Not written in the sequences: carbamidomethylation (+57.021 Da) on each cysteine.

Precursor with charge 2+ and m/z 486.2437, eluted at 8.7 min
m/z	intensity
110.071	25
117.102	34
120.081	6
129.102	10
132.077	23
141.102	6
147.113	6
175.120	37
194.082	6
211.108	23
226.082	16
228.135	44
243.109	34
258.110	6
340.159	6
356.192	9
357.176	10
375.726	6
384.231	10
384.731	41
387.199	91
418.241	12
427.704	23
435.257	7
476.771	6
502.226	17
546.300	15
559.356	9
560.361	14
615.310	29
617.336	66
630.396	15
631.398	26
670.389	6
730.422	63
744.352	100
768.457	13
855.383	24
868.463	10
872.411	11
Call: VQELDPDR, high
Formula: C40H66N12O16 | Mass error: +0.9 ppm | Intensity explained: 45% | Bonds covered: 6 of 7 | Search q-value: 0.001 | Order not shown by the fragments: P6-D7
Annotation: 175.12 = y1 | 211.11 = b2-NH3 | 228.14 = b2 | 258.11 = internal QE | 357.18 = b3 | 387.20 = y3 | 427.70 = y7-H2O++ | 502.23 = y4 | 615.31 = y5 | 744.35 = y6 | 855.38 = y7-NH3 | 872.41 = y7
Probably co-isolated: NQIAQSGVR, 2+, precursor 486.76. Ions: 243.11 = b2 | 356.19 = b3 | 418.24 = y4 | 546.30 = y5 | 617.34 = y6 | 730.42 = y7

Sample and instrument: The biological source of the sample is Scophthalmus maximus. Conditions of this sample: material: liver lipid droplets; time: 48 hours post-injection; treatment: PBS injection (control). The digest was prepared with trypsin. Instrument and fragmentation method: Q Exactive HF, HCD.